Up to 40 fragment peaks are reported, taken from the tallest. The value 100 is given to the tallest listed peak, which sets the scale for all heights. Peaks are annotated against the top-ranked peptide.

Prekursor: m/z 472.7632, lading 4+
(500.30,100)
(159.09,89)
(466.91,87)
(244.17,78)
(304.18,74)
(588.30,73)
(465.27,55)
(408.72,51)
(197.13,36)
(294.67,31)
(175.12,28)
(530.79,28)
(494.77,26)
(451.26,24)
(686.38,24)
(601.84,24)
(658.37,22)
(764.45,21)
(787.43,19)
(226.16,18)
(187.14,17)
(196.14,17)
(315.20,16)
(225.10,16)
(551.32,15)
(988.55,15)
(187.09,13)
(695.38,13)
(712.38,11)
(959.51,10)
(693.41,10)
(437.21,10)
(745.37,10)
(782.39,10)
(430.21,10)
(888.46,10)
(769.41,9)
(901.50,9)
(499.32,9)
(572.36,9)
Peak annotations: 159.09 immonium W, 197.13 internal-PV, 225.10 internal-SH, 226.16 y_2-18, 244.17 y_2, 304.18 b_2, 315.20 y_3, 451.26 y_9^2+, 494.77 y_10^2+, 499.32 y_5, 500.30 b_4, 551.32 y_11^2+, 601.84 y_12^2+, 686.38 b_5, 693.41 y_7, 764.45 y_8, 769.41 b_6-18, 787.43 b_6, 901.50 y_9, 988.55 y_10
Best candidate: RFPVWTISHAGHALAPK - secure
Molecular formula: C89H134N26O20 | Calculated mass: 1887.0268 Da | Share of listed intensity explained: 55% | Backbone bonds with an ion: 11 of 16 | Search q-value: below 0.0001 | Residues the ladder does not order: R1-F2, P3-V4, G11-H12, A13-L14, P16-K17

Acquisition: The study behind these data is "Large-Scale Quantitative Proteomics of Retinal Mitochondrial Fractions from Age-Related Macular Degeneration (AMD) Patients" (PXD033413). The sample was sourced from Homo sapiens. Experimental condition: material: retinal pigment epithelium, organelle-enriched fraction; clinical group: early AMD (Minnesota Grading System stage 2). The digesting enzyme was trypsin. Spectra were acquired on Orbitrap Fusion Lumos.